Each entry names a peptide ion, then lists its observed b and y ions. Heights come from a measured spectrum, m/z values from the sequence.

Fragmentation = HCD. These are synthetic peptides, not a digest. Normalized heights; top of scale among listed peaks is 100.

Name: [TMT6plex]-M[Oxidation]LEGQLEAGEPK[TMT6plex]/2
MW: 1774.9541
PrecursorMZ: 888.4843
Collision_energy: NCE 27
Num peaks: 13
377.206 10 b1
473.328 100 y2
490.290 5 b2
619.332 10 b3
659.393 15 y4
730.430 15 y5
804.412 5 b5
859.472 10 y6
917.496 5 b6
972.556 5 y7
1046.539 5 b7
1157.636 5 y9
1303.640 10 b10

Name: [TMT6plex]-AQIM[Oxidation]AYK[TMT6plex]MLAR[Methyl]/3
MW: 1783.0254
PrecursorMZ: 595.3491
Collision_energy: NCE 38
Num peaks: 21
189.135 100 y1
260.172 4 y2
301.207 32 b1
373.256 7 y3
429.266 50 b2
431.281 8 y5(2+)
504.296 13 y4
512.812 9 y6(2+)
542.350 34 b3
548.331 23 y7(2+)
640.875 12 b7(2+)
678.391 4 y9(2+)
689.385 6 b4
706.396 10 b8(2+)
742.420 4 y10(2+)
760.422 6 b5
762.938 7 b9(2+)
798.456 11 b10(2+)
861.554 4 y5
1024.617 3 y6
1095.655 4 y7

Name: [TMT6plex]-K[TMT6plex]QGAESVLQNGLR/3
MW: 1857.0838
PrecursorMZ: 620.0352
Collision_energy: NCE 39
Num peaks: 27
175.119 62 y1
288.203 3 y2
294.218 19 b1(2+)
345.224 19 y3
358.247 16 b2(2+)
386.758 22 b3(2+)
422.276 22 b4(2+)
459.267 12 y4
486.798 62 b5(2+)
530.314 100 b6(2+)
579.848 78 b7(2+)
587.326 19 y5
587.428 6 b1
636.390 44 b8(2+)
700.410 44 y6
757.441 6 b10(2+)
785.951 9 b11(2+)
799.478 9 y7
842.493 16 b12(2+)
886.510 22 y8
972.588 3 b5
1015.553 9 y9
1059.620 3 b6
1086.590 6 y10
1143.612 12 y11
1158.688 3 b7
1271.670 9 y12

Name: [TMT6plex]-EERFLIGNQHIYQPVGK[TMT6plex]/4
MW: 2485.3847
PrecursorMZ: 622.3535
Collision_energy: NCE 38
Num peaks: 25
315.213 8 y4(2+)
322.682 2 b3(2+)
359.213 2 b1
376.276 7 y1
433.297 37 y2
452.758 3 b5(2+)
485.263 26 b10(3+)
509.300 4 b6(2+)
522.958 9 b11(3+)
532.366 14 y3
537.811 3 b7(2+)
577.312 4 b12(3+)
594.832 13 b8(2+)
619.998 4 b13(3+)
629.418 68 y4
644.357 2 b3
658.862 100 b9(2+)
727.391 53 b10(2+)
757.477 3 y5
783.933 8 b11(2+)
865.465 3 b12(2+)
920.540 7 y6
929.494 2 b13(2+)
1188.657 2 b8
1316.716 3 b9

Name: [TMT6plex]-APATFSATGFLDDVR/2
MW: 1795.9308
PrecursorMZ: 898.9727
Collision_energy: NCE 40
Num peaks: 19
175.119 26 y1
274.187 100 y2
301.207 37 b1
389.214 17 y3
398.260 3 b2
469.297 6 b3
504.241 3 y4
570.345 6 b4
717.413 3 b5
804.445 3 b6
821.415 2 y7
875.482 2 b7
922.463 2 y8
976.530 1 b8
993.500 2 y9
1033.552 2 b9
1080.532 2 y10
1227.600 1 y11
1496.738 1 y14

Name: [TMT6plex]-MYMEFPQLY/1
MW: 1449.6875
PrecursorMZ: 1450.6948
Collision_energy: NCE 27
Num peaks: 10
361.211 4 b1
520.277 7 y4
524.274 7 b2
655.315 12 b3
667.345 3 y5
784.357 51 b4
931.426 100 b5
1028.478 4 b6
1156.537 21 b7
1269.621 29 b8

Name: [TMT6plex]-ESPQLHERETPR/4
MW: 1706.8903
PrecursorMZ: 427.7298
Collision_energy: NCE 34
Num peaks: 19
175.119 13 y1
272.172 8 y2
308.826 15 y7(3+)
329.685 6 y5(2+)
346.521 4 y8(3+)
359.213 24 b1
373.219 3 y3
394.206 14 y6(2+)
421.558 9 y10(3+)
446.245 100 b2
462.736 79 y7(2+)
502.262 4 y4
519.278 84 y8(2+)
543.298 2 b3
583.307 24 y9(2+)
631.834 7 y10(2+)
671.356 19 b4
675.350 4 y11(2+)
784.440 3 b5

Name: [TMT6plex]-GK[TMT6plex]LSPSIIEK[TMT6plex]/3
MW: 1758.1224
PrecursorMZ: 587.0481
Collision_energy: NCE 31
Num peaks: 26
287.192 3 b1
309.705 1 y3(2+)
322.728 4 b2(2+)
376.276 34 y1
379.270 22 b3(2+)
422.786 100 b4(2+)
458.289 13 y6(2+)
471.313 3 b5(2+)
501.805 3 y7(2+)
505.318 48 y2
514.829 46 b6(2+)
571.371 65 b7(2+)
618.402 56 y3
627.913 41 b8(2+)
692.434 24 b9(2+)
731.486 15 y4
757.534 4 b3
818.518 13 y5
844.566 16 b4
915.571 52 y6
1002.603 9 y7
1028.651 3 b6
1115.687 5 y8
1141.734 4 b7
1254.819 3 b8
1383.861 3 b9

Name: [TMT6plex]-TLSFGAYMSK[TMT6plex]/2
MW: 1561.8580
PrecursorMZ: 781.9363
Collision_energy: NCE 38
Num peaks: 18
331.218 100 b1
376.276 64 y1
444.302 83 b2
463.308 58 y2
531.334 21 b3
594.348 16 y3
678.402 9 b4
735.424 12 b5
757.412 11 y4
806.461 21 b6
828.449 5 y5
885.470 16 y6
969.524 11 b7
1032.539 7 y7
1100.565 10 b8
1119.571 16 y8
1187.597 4 b9
1232.655 11 y9

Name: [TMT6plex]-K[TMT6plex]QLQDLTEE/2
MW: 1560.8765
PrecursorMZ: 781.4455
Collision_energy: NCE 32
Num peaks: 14
148.060 1 y1
277.103 1 y2
378.151 2 y3
478.818 10 b4(2+)
536.332 100 b5(2+)
587.428 4 b1
592.874 19 b6(2+)
643.398 15 b7(2+)
707.919 10 b8(2+)
715.487 3 b2
828.571 2 b3
956.629 2 b4
1071.656 4 b5
1184.740 1 b6

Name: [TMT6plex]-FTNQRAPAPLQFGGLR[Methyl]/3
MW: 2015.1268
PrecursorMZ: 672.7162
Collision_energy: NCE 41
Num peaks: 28
189.135 100 y1
302.219 9 y2
377.239 23 b1
416.262 18 y4
438.748 51 b5(2+)
451.266 7 y8(2+)
474.267 6 b6(2+)
478.286 18 b2
522.793 8 b7(2+)
558.312 34 b8(2+)
563.330 15 y5
592.329 26 b3
606.838 6 b9(2+)
648.880 5 y12(2+)
663.380 16 b10(2+)
691.389 17 y6
720.388 16 b4
727.409 21 b11(2+)
804.473 12 y7
820.455 11 y15(2+)
829.454 10 b13(2+)
857.965 18 b14(2+)
901.525 41 y8
914.507 8 b15(2+)
972.562 10 y9
1069.615 52 y10
1140.652 21 y11
1600.880 5 b12